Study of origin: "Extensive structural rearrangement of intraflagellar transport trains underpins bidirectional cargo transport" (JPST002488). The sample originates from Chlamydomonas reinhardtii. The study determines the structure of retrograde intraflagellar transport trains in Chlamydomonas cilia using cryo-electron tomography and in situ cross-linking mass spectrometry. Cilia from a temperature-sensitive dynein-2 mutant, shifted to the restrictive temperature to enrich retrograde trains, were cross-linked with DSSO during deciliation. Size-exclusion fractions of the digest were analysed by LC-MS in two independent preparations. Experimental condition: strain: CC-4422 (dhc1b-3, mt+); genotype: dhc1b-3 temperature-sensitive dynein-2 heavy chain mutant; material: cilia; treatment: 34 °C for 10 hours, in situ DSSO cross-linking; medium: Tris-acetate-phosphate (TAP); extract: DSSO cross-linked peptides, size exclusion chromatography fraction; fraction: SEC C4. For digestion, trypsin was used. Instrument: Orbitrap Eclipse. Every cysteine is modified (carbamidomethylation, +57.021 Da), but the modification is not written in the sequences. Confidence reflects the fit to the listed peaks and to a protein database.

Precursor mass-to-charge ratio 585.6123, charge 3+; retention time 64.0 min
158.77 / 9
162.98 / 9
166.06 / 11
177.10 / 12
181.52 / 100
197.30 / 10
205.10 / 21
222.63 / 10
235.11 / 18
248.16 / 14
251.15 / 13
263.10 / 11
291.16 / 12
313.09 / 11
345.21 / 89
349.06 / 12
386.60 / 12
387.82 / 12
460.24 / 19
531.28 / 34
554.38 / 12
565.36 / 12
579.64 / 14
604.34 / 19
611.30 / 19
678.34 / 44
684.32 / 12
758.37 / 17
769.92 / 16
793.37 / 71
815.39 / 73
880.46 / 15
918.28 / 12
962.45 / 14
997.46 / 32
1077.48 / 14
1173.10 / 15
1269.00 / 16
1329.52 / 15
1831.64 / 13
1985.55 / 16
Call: LHLCSFGFDFADPTK
Assignment confidence: very high
Runners-up: -
Mods: only the fixed ones
Calculated monoisotopic mass: 1753.8134 Da
Matched intensity: 57%
Backbone bonds with an ion: 10 of 14
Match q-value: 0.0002
Protein match: Serine/threonine protein phosphatase 2A regulatory subunit (CHLRE_13g567800v5, A8HS05)
Taxon: Chlamydomonas reinhardtii
Observed mass: 1753.815 Da
Fragment ions: 177.10 is internal FG-CO, 205.10 is internal FG, 235.11 is internal SF, 248.16 is y2, 251.15 is b2, 263.10 is internal FD, 345.21 is y3, 460.24 is y4, 531.28 is y5, 611.30 is b5, 678.34 is y6, 758.37 is b6, 793.37 is y7, 815.39 is b7, 962.45 is b8, 997.46 is y9, 1077.48 is b9